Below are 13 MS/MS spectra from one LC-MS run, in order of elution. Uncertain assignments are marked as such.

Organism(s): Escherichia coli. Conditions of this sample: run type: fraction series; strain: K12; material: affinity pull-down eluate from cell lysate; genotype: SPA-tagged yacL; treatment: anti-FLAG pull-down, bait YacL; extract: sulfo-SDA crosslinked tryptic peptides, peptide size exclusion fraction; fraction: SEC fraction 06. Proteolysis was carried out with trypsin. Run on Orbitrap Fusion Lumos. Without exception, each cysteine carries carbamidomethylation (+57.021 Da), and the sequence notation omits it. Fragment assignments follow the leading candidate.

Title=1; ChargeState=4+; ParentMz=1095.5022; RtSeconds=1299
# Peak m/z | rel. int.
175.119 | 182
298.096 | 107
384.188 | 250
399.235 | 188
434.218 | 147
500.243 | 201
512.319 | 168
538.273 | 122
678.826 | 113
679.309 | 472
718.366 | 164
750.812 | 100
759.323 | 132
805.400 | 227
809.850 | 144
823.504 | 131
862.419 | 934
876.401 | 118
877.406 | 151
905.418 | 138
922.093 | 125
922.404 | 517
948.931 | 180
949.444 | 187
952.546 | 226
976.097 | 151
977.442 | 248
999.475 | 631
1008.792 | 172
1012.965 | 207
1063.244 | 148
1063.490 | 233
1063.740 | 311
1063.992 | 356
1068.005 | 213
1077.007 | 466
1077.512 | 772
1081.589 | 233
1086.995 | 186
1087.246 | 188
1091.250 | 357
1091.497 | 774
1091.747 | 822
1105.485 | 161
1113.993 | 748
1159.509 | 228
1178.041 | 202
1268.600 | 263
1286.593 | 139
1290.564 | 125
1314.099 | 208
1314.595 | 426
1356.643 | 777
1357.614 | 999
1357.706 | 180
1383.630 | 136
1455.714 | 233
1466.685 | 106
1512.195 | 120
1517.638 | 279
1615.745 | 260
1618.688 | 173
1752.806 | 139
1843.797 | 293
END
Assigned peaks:
175.119	y1 +R
434.218	y3 +QM
718.366	y6 +GQV
805.400	y7 +S
862.419	y8 +G
999.475	y9 +H
500.243	y9^2
1159.509	y10 +C
1357.614	y12 +PT
679.309	y12^2
1517.638	y13 +C
759.323	y13^2
1618.688	y14 +T
809.850	y14^2
1843.797	y16 +PQ
922.404	y16^2
1113.993	y20^2
1178.041	y21^2 +K
1314.099	y25^2
876.401	y25^3
922.093	y26^3 +H
1063.244	y38^4
399.235	b3 +EIR
512.319	b4 +I
823.504	b7 +PTL
952.546	b8 +E
1081.589	b9 +E
1356.643	b11 +CD
678.826	b11^2
1455.714	b12 +V
1615.745	b13 +C
1752.806	b14 +H
905.418	b15^2 +G
948.931	b16^2 +S
977.442	b17^2 +G
1012.965	b18^2 +A
1077.007	b19^2 +K
1268.600	b23^2
750.812	y13-17^2
1105.485	y20-17^2
1068.005	b19-18^2
1091.250	precursor-17^4
298.096	int(CH)
384.188	int(PGTQ)
1063.490	y38^4 M+1
1063.740	y38^4 M+2
1063.992	y38^4 M+3
1077.512	b19^2 M+1
1091.497	precursor-17^4 M+1
1091.747	precursor-17^4 M+2
1314.595	y25^2 M+1
Suggested sequence: EIRIPTLEECDVCHGSGAKPGTQPQTCPTCHGSGQVQMR (prob. 98%)
Monoisotopic mass: 4377.9770 Da
Matched intensity: 89%
Bonds covered: 26 of 38
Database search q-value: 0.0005
Source protein: Chaperone protein DnaJ (dnaJ, Q8XA65)
Organism: Escherichia coli

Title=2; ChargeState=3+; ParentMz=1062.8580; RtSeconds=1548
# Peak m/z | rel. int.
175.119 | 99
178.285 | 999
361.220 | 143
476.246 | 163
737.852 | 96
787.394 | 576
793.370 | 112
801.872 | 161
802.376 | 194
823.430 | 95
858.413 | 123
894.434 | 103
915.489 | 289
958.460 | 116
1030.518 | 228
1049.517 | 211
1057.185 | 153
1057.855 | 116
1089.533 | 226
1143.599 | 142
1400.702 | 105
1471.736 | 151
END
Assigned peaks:
175.119	y1 +R
361.220	y3 +VS
476.246	y4 +D
787.394	y7 +PVD
915.489	y8 +K
1030.518	y9 +D
1143.599	y10 +L
1400.702	y12 +EQ
1471.736	y13 +A
1049.517	y19^2
823.430	b7
1089.533	b9 +HE
801.872	b14^2
858.413	b15^2 +I
958.460	b17^2 +AE
1057.185	precursor-17^3
802.376	b14^2 M+1
Suggested sequence: ELSHKLDHEPSAEEIAEQLDKPVDDVSR (prob. 90%)
Monoisotopic mass: 3185.5477 Da
Matched intensity: 69%
Bonds covered: 13 of 27
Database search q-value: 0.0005
Source protein: RNA polymerase sigma factor RpoS (rpoS, P13445)
Organism: Escherichia coli

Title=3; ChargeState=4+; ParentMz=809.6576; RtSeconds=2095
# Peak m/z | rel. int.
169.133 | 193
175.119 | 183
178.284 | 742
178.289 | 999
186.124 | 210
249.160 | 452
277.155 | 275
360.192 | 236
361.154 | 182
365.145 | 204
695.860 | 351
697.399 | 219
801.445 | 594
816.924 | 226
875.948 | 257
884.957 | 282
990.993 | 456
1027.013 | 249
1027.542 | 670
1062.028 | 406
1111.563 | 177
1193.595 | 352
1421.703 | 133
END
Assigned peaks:
175.119	y1 +R
801.445	y7
1027.542	y9 +PE
1421.703	y12 +HQE
884.957	y15^2 +HPI
990.993	y17^2 +PD
1062.028	y19^2 +AA
1111.563	y20^2 +V
277.155	b2 +LY
875.948	y15-18^2
360.192	b3-18
249.160	a2
361.154	int(M[+15.9949]NV)
Suggested sequence: LYTLM[+15.9949]NVYVAAPDHPIHQEPEPLSEVTR (prob. 90%)
Monoisotopic mass: 3234.6019 Da
Matched intensity: 53%
Bonds covered: 9 of 27
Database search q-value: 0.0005
Source protein: HTH-type transcriptional regulator YhaJ (yhaJ, P67661)
Organism: Escherichia coli

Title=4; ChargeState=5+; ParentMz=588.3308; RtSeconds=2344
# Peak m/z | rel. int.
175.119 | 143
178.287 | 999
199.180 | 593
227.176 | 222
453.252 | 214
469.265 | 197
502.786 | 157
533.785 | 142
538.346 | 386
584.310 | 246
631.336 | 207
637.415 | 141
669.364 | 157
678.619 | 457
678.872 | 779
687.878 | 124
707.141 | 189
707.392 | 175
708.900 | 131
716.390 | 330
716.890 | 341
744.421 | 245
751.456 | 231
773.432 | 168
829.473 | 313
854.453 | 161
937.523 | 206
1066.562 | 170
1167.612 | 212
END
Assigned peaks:
175.119	y1 +R
538.346	y4 +IHL
637.415	y5 +V
751.456	y6 +N
937.523	y8 +GE
469.265	y8^2
1066.562	y9 +E
533.785	y9^2
1167.612	y10 +T
584.310	y10^2
669.364	y12^2 +GI
854.453	y16^2
227.176	b2 +LL
708.900	b14^2
744.421	b15^2 +A
829.473	b17^2 +LG
199.180	a2
Suggested sequence: LLSVLRPASGHVADALGITEGENVIHLR (prob. 90%)
Monoisotopic mass: 2936.6196 Da
Matched intensity: 48%
Bonds covered: 13 of 27
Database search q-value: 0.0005
Source protein: Probable transcriptional regulator PhnF (phnF, P16684)
Organism: Escherichia coli

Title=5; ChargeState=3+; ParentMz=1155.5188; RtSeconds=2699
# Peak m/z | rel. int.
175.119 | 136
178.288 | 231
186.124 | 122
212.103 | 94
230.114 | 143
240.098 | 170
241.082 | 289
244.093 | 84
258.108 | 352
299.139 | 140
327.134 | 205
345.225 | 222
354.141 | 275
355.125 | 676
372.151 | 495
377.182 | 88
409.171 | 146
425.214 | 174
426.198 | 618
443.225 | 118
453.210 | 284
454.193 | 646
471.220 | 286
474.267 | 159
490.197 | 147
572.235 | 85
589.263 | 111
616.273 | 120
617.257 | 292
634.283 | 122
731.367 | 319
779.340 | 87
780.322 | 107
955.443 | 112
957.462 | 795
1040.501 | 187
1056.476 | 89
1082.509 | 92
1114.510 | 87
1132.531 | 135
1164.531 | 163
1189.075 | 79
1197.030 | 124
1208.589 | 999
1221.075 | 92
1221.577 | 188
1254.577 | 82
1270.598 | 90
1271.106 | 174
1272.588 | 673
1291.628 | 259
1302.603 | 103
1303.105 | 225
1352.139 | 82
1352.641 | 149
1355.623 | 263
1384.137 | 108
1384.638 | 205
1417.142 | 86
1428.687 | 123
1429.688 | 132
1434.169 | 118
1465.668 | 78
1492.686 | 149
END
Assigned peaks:
175.119	y1 +R
345.225	y3 +GI
474.267	y4 +E
731.367	y7 +GAE
957.462	y9 +PE
1272.588	y12 +PAM[+15.9949]
258.108	b2 +QE
372.151	b3 +N
471.220	b4 +V
634.283	b5 +Y
1040.501	y10-64
1208.589	y12-64
1254.577	y12-18
1355.623	y13-64
1492.686	y14-64
240.098	b2-18
241.082	b2-17
354.141	b3-18
355.125	b3-17
453.210	b4-18
454.193	b4-17
616.273	b5-18
617.257	b5-17
779.340	b6-18
780.322	b6-17
1056.476	b8-17
230.114	a2
443.225	a4
244.093	int(EN)
299.139	int(YY-28)
327.134	int(YY)
377.182	int(NVY)
490.197	int(YYY)
589.263	int(VYYY)
Suggested sequence: QENVYYYITTLNENYHM[+15.9949]PAM[+15.9949]PEGAEEGIR (prob. 90%)
Monoisotopic mass: 3463.5337 Da
Matched intensity: 68%
Bonds covered: 10 of 28
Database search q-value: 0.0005
Source protein: Pyruvate dehydrogenase E1 component (aceE, P0AFG9)
Organism: Escherichia coli

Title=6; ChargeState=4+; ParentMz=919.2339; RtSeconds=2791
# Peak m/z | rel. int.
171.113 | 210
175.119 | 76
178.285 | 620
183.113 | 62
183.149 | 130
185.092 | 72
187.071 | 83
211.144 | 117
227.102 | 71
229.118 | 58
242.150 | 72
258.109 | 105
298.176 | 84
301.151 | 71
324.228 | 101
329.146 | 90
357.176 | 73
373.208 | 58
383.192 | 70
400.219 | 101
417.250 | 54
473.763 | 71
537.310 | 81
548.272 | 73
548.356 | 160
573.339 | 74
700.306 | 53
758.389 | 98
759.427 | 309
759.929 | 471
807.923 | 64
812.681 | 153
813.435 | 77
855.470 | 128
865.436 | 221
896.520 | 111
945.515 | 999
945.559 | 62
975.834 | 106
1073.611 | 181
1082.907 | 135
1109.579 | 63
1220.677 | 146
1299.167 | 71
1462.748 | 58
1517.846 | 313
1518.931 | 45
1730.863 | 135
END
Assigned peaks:
175.119	y1 +R
548.356	y4 +FLL
945.515	y8
1073.611	y9 +K
537.310	y9^2
1220.677	y10 +F
1517.846	y13 +PSL
759.427	y13^2
1082.907	y28^3
171.113	b2 +VA
242.150	b3 +A
183.149	int(PL-28)
185.092	int(PS)
187.071	int(GE)
211.144	int(PL)
227.102	int(EP)
258.109	int(AGE)
298.176	int(PSL)
324.228	int(PLL)
329.146	int(AAGE)
573.339	int(PSLFK)
759.929	y13^2 M+1
Suggested sequence: VAAGEPLLAQQHIEGHYQVDPSLFKPNADFLLR (prob. 90%)
Monoisotopic mass: 3672.9053 Da
Matched intensity: 60%
Bonds covered: 9 of 32
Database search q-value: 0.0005
Source protein: LexA repressor (lexA, P0A7C4)
Organism: Escherichia coli

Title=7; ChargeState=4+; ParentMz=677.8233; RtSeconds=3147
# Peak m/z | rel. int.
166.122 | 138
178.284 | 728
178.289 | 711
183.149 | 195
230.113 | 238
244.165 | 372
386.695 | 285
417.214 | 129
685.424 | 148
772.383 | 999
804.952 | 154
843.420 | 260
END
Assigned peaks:
772.383	y7
386.695	y7^2
843.420	y8 +A
230.113	b2 +TQ
Suggested sequence: TQTGALIM[+15.9949]IFDSADGAADAAPAQAEEK (prob. 60%); or other (prob. 40%)

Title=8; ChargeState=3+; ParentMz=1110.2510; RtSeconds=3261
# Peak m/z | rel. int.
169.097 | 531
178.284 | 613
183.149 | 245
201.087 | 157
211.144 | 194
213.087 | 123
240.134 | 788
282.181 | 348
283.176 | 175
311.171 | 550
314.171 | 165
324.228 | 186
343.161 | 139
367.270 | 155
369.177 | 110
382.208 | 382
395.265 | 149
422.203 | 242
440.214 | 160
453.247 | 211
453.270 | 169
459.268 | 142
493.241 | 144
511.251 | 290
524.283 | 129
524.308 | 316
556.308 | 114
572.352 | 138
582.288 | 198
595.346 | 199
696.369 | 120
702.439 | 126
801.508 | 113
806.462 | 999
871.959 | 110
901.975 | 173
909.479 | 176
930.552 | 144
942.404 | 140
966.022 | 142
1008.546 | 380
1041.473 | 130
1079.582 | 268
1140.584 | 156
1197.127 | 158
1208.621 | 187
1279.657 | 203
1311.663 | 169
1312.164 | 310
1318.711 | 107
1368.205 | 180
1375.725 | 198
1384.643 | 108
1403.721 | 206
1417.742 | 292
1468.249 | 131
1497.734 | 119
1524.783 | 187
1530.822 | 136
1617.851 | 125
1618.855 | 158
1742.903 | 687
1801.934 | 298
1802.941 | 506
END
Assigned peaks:
459.268	y4
572.352	y5 +L
806.462	y7 +PH
1079.582	y9 +CI
1208.621	y10 +E
1279.657	y11 +A
1617.851	y14 +PIQ
1801.934	y16 +PS
169.097	b2 +AP
282.181	b3 +I
395.265	b4 +L
524.308	b5 +E
595.346	b6 +A
367.270	a4
314.171	int(LEA)
324.228	int(PIL)
343.161	int(LND)
453.270	int(PILE)
1618.855	y14 M+1
1802.941	y16 M+1
Suggested sequence: APILEALNDLGYEKPSPIQAECIPHLLNGR (prob. 90%)
Monoisotopic mass: 3327.7285 Da
Matched intensity: 36%
Bonds covered: 13 of 29
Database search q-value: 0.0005
Source protein: ATP-dependent RNA helicase DeaD (deaD, Q8XA87)
Organism: Escherichia coli

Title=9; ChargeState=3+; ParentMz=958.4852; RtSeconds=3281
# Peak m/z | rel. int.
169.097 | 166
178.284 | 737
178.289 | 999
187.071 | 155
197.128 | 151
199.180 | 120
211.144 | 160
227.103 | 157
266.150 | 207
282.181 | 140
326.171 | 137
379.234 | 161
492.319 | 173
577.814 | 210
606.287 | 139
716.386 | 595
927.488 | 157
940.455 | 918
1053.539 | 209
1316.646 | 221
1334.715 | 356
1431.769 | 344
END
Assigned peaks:
940.455	y8
1053.539	y9 +L
1334.715	y12 +PAL
1431.769	y13 +P
716.386	y13^2
187.071	b2 +EG
266.150	int(PPA)
282.181	int(PAL)
379.234	int(LPPA)
492.319	int(PPALL)
606.287	int(PIEEH)
Suggested sequence: EGMELTQGPVTGELPPALLPIEEHGMK (prob. 60%); or other (prob. 40%)

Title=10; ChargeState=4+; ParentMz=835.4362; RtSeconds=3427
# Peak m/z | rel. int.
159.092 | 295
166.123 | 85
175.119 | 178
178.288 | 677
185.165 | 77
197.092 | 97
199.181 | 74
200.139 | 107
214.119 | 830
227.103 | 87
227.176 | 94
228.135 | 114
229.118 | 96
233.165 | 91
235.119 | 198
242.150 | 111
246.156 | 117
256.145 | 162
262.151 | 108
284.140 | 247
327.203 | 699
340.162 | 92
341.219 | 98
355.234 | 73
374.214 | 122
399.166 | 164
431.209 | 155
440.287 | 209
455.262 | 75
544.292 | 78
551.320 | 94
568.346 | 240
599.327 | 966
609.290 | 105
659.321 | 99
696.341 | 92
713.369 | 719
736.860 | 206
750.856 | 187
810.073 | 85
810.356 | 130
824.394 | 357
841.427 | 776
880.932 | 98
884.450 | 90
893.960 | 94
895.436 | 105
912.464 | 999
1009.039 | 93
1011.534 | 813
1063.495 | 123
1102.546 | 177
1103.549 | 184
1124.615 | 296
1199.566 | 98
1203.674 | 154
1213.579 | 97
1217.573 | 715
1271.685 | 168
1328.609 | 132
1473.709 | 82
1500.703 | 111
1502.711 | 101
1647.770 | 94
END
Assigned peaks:
175.119	y1 +R
246.156	y2 +A
374.214	y3 +Q
599.327	y5 +PQ
713.369	y6 +N
841.427	y7 +Q
912.464	y8 +A
1011.534	y9 +V
1124.615	y10 +I
1271.685	y11 +F
214.119	b2 +VN
327.203	b3 +I
440.287	b4 +L
568.346	b5 +Q
696.341	y6-17
824.394	y7-17
895.436	y8-17
197.092	b2-17
551.320	b5-17
884.450	b18-17^2
199.181	int(IL-28)
200.139	int(NI-28)
227.176	int(IL)
228.135	int(NI)
242.150	int(LQ)
256.145	int(PW-28)
284.140	int(PW)
340.162	int(QNP)
341.219	int(NIL)
355.234	int(ILQ)
399.166	int(DPW)
431.209	int(PWF)
544.292	int(PWFI)
159.092	imm(W)
Suggested sequence: VNILQPGPGVGGHCIAVDPWFIVAQNPQQAR (prob. 90%)
Monoisotopic mass: 3337.7142 Da
Matched intensity: 68%
Bonds covered: 14 of 30
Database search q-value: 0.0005
Source protein: UDP-N-acetyl-D-mannosamine dehydrogenase (wecC, P67066)
Organism: Escherichia coli

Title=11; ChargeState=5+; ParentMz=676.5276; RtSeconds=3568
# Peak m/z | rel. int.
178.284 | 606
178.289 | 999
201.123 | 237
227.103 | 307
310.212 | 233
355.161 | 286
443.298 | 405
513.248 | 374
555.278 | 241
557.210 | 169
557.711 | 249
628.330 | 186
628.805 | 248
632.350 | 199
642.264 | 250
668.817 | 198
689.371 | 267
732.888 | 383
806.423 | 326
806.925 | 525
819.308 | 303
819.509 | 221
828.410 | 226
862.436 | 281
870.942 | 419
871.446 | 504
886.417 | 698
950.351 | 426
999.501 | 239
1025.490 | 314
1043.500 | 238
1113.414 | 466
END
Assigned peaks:
443.298	y4
819.509	y7 +FTK
632.350	y11^2
689.371	y12^2 +N
732.888	y13^2 +S
806.423	y14^2 +F
870.942	y15^2 +E
819.308	b7
950.351	b8 +M
1113.414	b9 +Y
557.210	b9^2
642.264	b11^2 +LG
862.436	y15-17^2
806.925	y14^2 M+1
871.446	y15^2 M+1
Suggested sequence: CSDHTAFMYLGELIEFSNTDDLFTKPAKK (prob. 90%)
Monoisotopic mass: 3377.5948 Da
Matched intensity: 47%
Bonds covered: 11 of 28
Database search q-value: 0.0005
Source protein: Phosphate import ATP-binding protein PstB (pstB, P0AAH2)
Organism: Escherichia coli

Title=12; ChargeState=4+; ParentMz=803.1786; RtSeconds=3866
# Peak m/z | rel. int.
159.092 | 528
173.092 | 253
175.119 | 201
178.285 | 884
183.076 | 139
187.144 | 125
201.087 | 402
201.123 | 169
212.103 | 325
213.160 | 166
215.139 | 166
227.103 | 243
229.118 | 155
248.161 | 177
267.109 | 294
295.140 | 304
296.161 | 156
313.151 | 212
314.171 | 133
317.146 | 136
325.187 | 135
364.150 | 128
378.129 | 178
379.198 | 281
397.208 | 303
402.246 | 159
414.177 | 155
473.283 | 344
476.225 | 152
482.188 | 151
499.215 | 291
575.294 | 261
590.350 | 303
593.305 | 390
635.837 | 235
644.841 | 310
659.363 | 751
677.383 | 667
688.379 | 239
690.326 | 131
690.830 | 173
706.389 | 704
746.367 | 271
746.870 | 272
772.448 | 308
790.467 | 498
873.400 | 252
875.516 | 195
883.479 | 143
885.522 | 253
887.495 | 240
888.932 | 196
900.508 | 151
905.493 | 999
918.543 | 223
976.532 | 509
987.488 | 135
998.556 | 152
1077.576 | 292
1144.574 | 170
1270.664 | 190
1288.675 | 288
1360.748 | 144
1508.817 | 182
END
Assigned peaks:
248.161	y2 +TK
590.350	y5 +TQL
677.383	y6 +S
790.467	y7 +L
905.493	y8 +D
976.532	y9 +A
1077.576	y10 +T
1288.675	y12 +PN
644.841	y12^2
883.479	y25^3
201.087	b2 +EA
314.171	b3 +L
1270.664	y12-18
635.837	y12-18^2
183.076	b2-18
296.161	b3-18
397.208	b4-18
873.400	b8-18
173.092	a2
187.144	int(LT-28)
201.123	int(TV)
212.103	int(PN)
213.160	int(VL)
215.139	int(LT)
229.118	int(DL)
295.140	int(PNT-18)
313.151	int(PNT)
317.146	int(STQ)
325.187	int(LPN)
364.150	int(TFD)
378.129	int(FDD)
499.215	int(PNTAD)
593.305	int(PAHSTV)
Suggested sequence: EALTFDDVLLVPAHSTVLPNTADLSTQLTK (prob. 90%)
Monoisotopic mass: 3208.6867 Da
Matched intensity: 52%
Bonds covered: 11 of 29
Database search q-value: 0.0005
Source protein: Inosine-5'-monophosphate dehydrogenase (guaB, P0ADG8)
Organism: Escherichia coli

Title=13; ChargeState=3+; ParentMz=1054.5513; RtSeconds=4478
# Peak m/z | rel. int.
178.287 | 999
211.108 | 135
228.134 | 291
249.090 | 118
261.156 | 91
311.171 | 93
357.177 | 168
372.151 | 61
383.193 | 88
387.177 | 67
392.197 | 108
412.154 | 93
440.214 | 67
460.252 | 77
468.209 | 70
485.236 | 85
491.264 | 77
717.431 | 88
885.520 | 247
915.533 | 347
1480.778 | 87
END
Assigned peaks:
261.156	y2 +NK
392.197	y3 +M
491.264	y4 +V
717.431	y6 +LL
915.533	y8 +PT
1480.778	y13
228.134	b2 +VQ
357.177	b3 +E
211.108	b2-17
372.151	int(QEN)
485.236	int(QENI)
Suggested sequence: VQENIEAVNTVLEEIDAHEIPTLLVMNK (prob. 90%)
Monoisotopic mass: 3160.6326 Da
Matched intensity: 45%
Bonds covered: 8 of 27
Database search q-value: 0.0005
Source protein: GTPase HflX (hflX, P25519)
Organism: Escherichia coli